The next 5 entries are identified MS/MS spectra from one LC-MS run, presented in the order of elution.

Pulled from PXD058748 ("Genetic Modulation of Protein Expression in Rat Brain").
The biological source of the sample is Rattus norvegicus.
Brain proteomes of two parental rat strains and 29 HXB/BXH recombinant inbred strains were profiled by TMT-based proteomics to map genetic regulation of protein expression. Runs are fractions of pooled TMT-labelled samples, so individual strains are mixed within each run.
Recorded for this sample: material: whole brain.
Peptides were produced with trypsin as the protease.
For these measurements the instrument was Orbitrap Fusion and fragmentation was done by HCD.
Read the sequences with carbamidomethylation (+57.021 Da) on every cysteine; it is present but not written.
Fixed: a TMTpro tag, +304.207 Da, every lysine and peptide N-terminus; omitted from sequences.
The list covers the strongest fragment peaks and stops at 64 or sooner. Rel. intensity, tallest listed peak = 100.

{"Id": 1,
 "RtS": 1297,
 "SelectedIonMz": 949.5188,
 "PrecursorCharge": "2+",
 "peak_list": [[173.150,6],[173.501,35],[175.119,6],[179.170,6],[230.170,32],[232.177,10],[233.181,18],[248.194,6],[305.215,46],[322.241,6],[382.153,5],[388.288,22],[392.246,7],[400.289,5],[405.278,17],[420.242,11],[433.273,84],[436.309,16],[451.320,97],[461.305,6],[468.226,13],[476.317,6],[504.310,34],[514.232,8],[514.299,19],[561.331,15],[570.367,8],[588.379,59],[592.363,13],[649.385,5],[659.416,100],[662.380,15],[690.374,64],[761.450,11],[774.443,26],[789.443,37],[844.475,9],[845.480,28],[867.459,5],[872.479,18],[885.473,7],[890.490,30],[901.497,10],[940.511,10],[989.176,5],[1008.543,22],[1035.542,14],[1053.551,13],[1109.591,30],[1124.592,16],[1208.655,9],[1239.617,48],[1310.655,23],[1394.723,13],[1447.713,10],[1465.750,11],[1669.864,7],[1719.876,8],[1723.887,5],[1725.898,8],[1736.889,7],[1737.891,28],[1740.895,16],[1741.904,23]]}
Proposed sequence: QAGEVTYADAHK
Assignment confidence: almost certain, 99%
Monoisotopic mass: 1897.0191 Da; Matched intensity: 70%; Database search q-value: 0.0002; Precursor neutral mass: 1897.023 Da; Residues the ladder does not order: none
Marked peaks:
- 451.320: y1
- 588.379: y2
- 659.416: y3
- 774.443: y4
- 845.480: y5
- 1008.543: y6
- 1109.591: y7
- 1208.655: y8
- 1394.723: y10
- 1465.750: y11
- 433.273: b1
- 504.310: b2
- 561.331: b3
- 690.374: b4
- 789.443: b5
- 890.490: b6
- 1053.551: b7
- 1124.592: b8
- 1239.617: b9
- 1310.655: b10
- 1447.713: b11
- 570.367: y2-18
- 872.479: b6-18
- 1035.542: b7-18
- 405.278: a1
- 476.317: a2
- 662.380: a4
- 761.450: a5
- 940.511: prec-18^2+
- 305.215: tag ion

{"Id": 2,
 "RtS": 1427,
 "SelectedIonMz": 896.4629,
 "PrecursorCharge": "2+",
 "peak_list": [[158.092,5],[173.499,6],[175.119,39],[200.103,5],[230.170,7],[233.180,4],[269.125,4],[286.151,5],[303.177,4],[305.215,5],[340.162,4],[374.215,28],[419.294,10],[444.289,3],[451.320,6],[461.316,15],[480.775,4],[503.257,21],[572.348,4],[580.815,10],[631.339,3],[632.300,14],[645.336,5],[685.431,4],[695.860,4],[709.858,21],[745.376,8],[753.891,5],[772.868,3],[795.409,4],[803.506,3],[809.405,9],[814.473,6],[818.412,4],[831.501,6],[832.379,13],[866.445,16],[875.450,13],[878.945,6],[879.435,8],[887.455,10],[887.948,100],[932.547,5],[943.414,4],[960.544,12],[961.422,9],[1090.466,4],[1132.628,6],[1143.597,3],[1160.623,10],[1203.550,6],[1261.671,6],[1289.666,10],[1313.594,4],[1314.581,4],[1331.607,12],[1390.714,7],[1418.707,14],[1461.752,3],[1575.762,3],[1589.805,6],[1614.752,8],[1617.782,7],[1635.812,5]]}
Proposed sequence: RQLEEAEEEAQR
Assignment confidence: almost certain, 99%
Monoisotopic mass: 1790.9083 Da; Matched intensity: 76%; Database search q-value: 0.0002; Precursor neutral mass: 1790.911 Da; Residues the ladder does not order: A6-E7
Marked peaks:
- 175.119: y1
- 303.177: y2
- 374.215: y3
- 503.257: y4
- 632.300: y5
- 832.379: y7
- 961.422: y8
- 1090.466: y9
- 1203.550: y10
- 1331.607: y11
- 461.316: b1
- 831.501: b4
- 960.544: b5
- 1160.623: b7
- 580.815: b7^2+
- 1289.666: b8
- 645.336: b8^2+
- 1418.707: b9
- 709.858: b9^2+
- 745.376: b10^2+
- 809.405: b11^2+
- 158.092: y1-17
- 286.151: y2-17
- 943.414: y8-18
- 1313.594: y11-18
- 1314.581: y11-17
- 572.348: b2-17
- 685.431: b3-17
- 814.473: b4-17
- 1143.597: b7-17
- 803.506: a4
- 932.547: a5
- 1132.628: a7
- 1261.671: a8
- 1390.714: a9
- 887.455: prec-18^2+
- 887.948: prec-17^2+
- 200.103: int. AQ
- 305.215: tag ion

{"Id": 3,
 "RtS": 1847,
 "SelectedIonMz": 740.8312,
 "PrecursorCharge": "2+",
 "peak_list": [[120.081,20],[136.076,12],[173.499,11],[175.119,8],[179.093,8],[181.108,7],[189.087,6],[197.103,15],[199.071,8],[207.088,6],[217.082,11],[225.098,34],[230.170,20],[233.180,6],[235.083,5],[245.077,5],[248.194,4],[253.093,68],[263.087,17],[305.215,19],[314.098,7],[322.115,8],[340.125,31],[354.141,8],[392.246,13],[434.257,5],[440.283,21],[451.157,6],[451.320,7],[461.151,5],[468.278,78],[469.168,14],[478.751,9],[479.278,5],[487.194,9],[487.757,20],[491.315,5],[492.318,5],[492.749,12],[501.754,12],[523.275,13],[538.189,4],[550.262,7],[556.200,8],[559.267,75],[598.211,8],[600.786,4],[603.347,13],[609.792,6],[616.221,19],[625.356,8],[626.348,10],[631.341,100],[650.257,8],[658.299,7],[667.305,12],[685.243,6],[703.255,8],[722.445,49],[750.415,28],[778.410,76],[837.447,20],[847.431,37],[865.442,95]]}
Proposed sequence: YYFSHDTDE
Assignment confidence: almost certain, 99%
Monoisotopic mass: 1479.6479 Da; Matched intensity: 79%; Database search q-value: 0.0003; Precursor neutral mass: 1479.648 Da; Residues the ladder does not order: none
Marked peaks:
- 263.087: y2
- 616.221: y5
- 703.255: y6
- 468.278: b1
- 631.341: b2
- 778.410: b3
- 865.442: b4
- 501.754: b5^2+
- 559.267: b6^2+
- 609.792: b7^2+
- 667.305: b8^2+
- 245.077: y2-18
- 461.151: y4-18
- 598.211: y5-18
- 685.243: y6-18
- 847.431: b4-18
- 492.749: b5-18^2+
- 550.262: b6-18^2+
- 600.786: b7-18^2+
- 658.299: b8-18^2+
- 440.283: a1
- 603.347: a2
- 750.415: a3
- 837.447: a4
- 189.087: int. DT-28
- 197.103: int. SH-28
- 199.071: int. DT-18
- 207.088: int. SH-18
- 217.082: int. DT
- 225.098: int. SH
- 253.093: int. HD
- 322.115: int. SHD-18
- 340.125: int. SHD
- 354.141: int. HDT
- 469.168: int. HDTD
- 487.194: int. FSHD
- 120.081: imm F
- 136.076: imm Y
- 305.215: tag ion

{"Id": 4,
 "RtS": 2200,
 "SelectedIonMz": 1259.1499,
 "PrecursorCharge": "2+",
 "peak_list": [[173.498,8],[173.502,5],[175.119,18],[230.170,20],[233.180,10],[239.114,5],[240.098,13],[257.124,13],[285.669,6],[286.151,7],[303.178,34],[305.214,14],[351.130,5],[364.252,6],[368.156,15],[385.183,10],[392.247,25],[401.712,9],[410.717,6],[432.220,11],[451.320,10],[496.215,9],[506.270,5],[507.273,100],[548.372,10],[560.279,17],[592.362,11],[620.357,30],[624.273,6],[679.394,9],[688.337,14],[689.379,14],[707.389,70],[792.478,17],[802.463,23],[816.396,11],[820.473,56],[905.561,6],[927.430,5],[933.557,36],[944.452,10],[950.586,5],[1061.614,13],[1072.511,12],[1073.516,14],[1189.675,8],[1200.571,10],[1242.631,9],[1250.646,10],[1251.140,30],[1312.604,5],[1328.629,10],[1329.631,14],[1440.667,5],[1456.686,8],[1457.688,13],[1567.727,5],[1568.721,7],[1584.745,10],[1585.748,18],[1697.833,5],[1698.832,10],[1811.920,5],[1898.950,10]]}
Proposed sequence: SDLSLIQQQQQQQQQEQR
Assignment confidence: almost certain, 99%
Monoisotopic mass: 2516.2904 Da; Matched intensity: 76%; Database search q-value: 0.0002; Precursor neutral mass: 2516.285 Da; Residues the ladder does not order: none
Marked peaks:
- 175.119: y1
- 303.178: y2
- 432.220: y3
- 560.279: y4
- 688.337: y5
- 816.396: y6
- 944.452: y7
- 1072.511: y8
- 1200.571: y9
- 1328.629: y10
- 1456.686: y11
- 1584.745: y12
- 1697.833: y13
- 392.247: b1
- 507.273: b2
- 620.357: b3
- 707.389: b4
- 820.473: b5
- 933.557: b6
- 1061.614: b7
- 1189.675: b8
- 286.151: y2-17
- 927.430: y7-17
- 1567.727: y12-17
- 689.379: b4-18
- 802.463: b5-18
- 364.252: a1
- 592.362: a3
- 679.394: a4
- 792.478: a5
- 905.561: a6
- 1250.646: prec-17^2+
- 257.124: int. QQ
- 385.183: int. QQQ
- 305.214: tag ion
- 1073.516: y8 isotope
- 1329.631: y10 isotope
- 1457.688: y11 isotope
- 1568.721: y12-17 isotope
- 1698.832: y13 isotope

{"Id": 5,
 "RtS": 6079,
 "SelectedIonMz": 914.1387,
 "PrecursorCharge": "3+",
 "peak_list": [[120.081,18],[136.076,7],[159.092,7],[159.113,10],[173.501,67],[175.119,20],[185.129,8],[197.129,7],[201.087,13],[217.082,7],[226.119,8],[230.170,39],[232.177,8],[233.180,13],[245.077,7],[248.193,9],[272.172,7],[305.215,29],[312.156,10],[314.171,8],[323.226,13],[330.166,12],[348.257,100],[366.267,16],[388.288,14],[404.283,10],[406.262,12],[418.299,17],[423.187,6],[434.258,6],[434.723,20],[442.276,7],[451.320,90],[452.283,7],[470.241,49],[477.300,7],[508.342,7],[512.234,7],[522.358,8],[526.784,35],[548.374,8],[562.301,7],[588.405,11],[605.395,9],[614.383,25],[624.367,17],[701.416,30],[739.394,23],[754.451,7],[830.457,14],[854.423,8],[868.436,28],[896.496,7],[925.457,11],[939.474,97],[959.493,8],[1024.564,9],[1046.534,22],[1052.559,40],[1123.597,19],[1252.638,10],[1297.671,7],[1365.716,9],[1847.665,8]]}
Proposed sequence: TAFDEAIAELDTLSEESYK
Assignment confidence: almost certain, 99%
Monoisotopic mass: 2739.3988 Da; Matched intensity: 49%; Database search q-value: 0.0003; Precursor neutral mass: 2739.394 Da; Residues the ladder does not order: D11-L13
Marked peaks:
- 451.320: y1
- 614.383: y2
- 701.416: y3
- 830.457: y4
- 959.493: y5
- 1046.534: y6
- 406.262: b1
- 477.300: b2
- 624.367: b3
- 739.394: b4
- 868.436: b5
- 939.474: b6
- 1052.559: b7
- 1123.597: b8
- 1252.638: b9
- 1365.716: b10
- 1024.564: a7
- 185.129: int. AI
- 201.087: int. EA
- 217.082: int. DT
- 245.077: int. DE
- 312.156: int. LDT-18
- 314.171: int. EAI
- 330.166: int. LDT
- 120.081: imm F
- 136.076: imm Y
- 305.215: tag ion